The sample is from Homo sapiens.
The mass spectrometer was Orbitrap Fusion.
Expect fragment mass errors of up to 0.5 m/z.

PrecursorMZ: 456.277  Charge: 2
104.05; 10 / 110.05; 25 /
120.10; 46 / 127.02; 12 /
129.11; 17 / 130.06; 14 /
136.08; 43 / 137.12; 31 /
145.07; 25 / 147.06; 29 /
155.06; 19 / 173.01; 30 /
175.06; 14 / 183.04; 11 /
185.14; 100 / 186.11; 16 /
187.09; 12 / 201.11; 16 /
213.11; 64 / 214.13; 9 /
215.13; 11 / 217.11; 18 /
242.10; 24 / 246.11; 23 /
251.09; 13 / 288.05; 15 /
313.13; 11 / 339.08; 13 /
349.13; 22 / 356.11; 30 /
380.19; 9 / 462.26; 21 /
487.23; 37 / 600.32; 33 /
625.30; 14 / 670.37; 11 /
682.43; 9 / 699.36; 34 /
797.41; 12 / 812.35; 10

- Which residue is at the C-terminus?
  Lysine, K.

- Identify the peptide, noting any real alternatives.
  VLVLMNSK(+8)
P(correct): 99%
Other contenders: none close

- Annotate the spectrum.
  y1+ 155.06; y2+ 242.10; y3+ 356.11; y4+ 487.23; y5+ 600.32; y6+ 699.36; y7+ 812.35; b2+ 213.11; b6+ 670.37; a2+ 185.14; imm M 104.05

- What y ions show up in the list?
  y1, y2, y3, y4, y5, y6 and y7.

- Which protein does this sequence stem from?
  Serine/threonine-protein phosphatase 4 regulatory subunit 3B (PPP4R3B, Q5MIZ7), residues 575 to 582.

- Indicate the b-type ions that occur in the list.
  b2 and b6.